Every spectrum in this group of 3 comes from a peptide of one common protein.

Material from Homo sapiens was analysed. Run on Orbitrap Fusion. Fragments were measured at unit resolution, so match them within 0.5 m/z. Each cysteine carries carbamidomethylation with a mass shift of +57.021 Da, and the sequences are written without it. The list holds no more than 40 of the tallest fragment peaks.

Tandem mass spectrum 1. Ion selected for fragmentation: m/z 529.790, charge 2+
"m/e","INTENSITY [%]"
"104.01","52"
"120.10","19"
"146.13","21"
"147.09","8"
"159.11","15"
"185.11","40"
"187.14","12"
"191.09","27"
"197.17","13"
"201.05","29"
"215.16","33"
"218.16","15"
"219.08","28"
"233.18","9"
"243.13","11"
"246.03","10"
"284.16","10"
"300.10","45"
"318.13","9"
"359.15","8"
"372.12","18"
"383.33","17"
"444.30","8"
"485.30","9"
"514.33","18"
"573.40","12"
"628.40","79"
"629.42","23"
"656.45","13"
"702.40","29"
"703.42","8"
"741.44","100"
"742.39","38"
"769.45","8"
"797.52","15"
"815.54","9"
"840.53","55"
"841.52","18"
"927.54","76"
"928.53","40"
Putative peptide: MSVLNMVVR[Label:13C(6)15N(4)]
Estimated probability: 0.99
Annotated peaks: 185.11 -> y1; 191.09 -> a2; 201.05 -> b2-H2O; 219.08 -> b2; 284.16 -> y2; 300.10 -> b3-H2O; 318.13 -> b3; 383.33 -> y3; 514.33 -> y4; 628.40 -> y5; 629.42 -> y5 iso1; 741.44 -> y6; 742.39 -> y6 iso1; 840.53 -> y7; 841.52 -> y7 iso1; 927.54 -> y8; 928.53 -> y8 iso1

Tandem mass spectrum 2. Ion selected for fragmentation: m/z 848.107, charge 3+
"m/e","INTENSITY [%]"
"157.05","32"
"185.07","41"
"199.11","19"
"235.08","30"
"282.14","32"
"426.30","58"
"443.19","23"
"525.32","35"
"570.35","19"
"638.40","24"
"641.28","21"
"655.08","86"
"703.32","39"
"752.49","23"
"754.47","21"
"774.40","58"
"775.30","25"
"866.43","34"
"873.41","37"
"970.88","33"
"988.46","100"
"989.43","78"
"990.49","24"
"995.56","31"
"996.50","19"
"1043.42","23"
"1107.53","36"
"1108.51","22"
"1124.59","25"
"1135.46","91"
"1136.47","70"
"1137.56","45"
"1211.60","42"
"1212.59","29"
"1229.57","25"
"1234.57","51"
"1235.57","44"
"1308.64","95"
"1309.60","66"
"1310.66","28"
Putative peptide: AYLFAHAVDFVPSEENNLVGTLK[Label:13C(6)15N(2)]
Estimated probability: 0.99
Annotated peaks: 185.07 -> y3 2+; 235.08 -> b2; 426.30 -> y4; 525.32 -> y5; 638.40 -> y6; 655.08 -> y12 2+; 703.32 -> b6; 752.49 -> y7; 774.40 -> b7 or b14 2+; 866.43 -> y8; 873.41 -> b8; 988.46 -> b9; 989.43 -> b9 iso1; 995.56 -> y9; 996.50 -> y9 iso1; 1107.53 -> y10-NH3 or a10; 1124.59 -> y10; 1135.46 -> b10; 1136.47 -> b10 iso1; 1211.60 -> y11; 1212.59 -> y11 iso1; 1234.57 -> b11; 1235.57 -> b11 iso1; 1308.64 -> y12; 1309.60 -> y12 iso1

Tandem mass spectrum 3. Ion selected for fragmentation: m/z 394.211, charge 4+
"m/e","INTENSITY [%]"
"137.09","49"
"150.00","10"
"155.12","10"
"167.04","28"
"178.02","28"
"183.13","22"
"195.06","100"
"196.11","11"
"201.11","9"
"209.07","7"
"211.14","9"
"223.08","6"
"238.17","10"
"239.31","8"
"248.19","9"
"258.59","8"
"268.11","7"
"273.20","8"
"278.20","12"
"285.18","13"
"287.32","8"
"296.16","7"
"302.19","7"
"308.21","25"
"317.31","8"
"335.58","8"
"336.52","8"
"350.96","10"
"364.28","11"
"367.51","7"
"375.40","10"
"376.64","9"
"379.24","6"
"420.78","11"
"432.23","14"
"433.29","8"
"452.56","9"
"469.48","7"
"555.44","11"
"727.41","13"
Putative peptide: GHIK[Label:13C(6)15N(2)]EPLGTHGHM[Oxidation]K[Label:13C(6)15N(2)]
Estimated probability: 0.99
Annotated peaks: 137.09 -> y1-H2O; 155.12 -> y1; 167.04 -> a2; 195.06 -> b2; 285.18 -> y2-NH3; 287.32 -> b5 2+; 302.19 -> y2; 308.21 -> b3; 317.31 -> y5 2+; 420.78 -> b8 2+

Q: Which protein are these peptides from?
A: Pre-rRNA-processing protein TSR1 homolog (TSR1, Q2NL82).

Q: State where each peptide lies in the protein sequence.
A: AYLFAHAVDFVPSEENNLVGTLK (251-273), MSVLNMVVR (591-599), GHIKEPLGTHGHMK (739-752).

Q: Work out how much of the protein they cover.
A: Sequence coverage is 6% (46 of 804 residues).